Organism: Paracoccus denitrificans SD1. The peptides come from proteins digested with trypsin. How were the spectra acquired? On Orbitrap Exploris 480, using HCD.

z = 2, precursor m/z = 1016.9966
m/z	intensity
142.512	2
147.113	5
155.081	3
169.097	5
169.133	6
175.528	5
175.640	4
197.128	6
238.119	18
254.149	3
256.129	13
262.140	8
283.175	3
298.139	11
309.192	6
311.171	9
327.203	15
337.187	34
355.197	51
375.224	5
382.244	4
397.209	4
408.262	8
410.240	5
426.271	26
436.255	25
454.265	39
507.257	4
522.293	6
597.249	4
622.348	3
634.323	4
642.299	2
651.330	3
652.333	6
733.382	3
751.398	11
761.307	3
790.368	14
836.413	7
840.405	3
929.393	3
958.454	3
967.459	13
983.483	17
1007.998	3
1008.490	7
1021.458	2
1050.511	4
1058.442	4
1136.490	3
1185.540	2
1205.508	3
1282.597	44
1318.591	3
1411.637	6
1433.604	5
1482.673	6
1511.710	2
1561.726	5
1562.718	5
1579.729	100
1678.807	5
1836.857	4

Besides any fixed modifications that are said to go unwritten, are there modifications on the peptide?
No modifications to list.

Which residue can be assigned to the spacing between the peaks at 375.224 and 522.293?
Gap of 147.069 observed, consistent with residue mass 147.068 for phenylalanine (F).

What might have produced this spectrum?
{"VPGTVPAEPSDFGQEFLDK": "near certain"}

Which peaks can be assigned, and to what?
1579.729: y14 | 355.197: b4 | 1282.597: y11 | 454.265: b5 | 337.187: b4-H2O | 426.271: a5 | 436.255: b5-H2O | 238.119: internal PGT-H2O | 983.483: y8 | 327.203: a4 | 790.368: y14^2+ | 967.459: y18^2+ | 256.129: internal PGT | 751.398: b8 | 298.139: internal PAE | 262.140: y2 | 836.413: y7 | 1008.490: parent-NH3^2+ | 1411.637: y12 | 169.133: a2 | 522.293: y4 | 197.128: b2 | 1482.673: y13 | 147.113: y1 | 1562.718: y14-H2O M+1 | 1678.807: y15 | 375.224: y3 | 169.097: internal PA | 1561.726: y14-H2O | 1836.857: y17 | 1050.511: b11 | 397.209: internal VPAE | 597.249: internal PAEPSD | 651.330: y5 | 1007.998: parent-H2O^2+ | 254.149: b3 | 958.454: y18-H2O^2+ | 155.081: internal PG | 622.348: b7 | 733.382: b8-H2O | 1185.540: y10 | 1511.710: b15

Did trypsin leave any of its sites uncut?
Zero missed sites.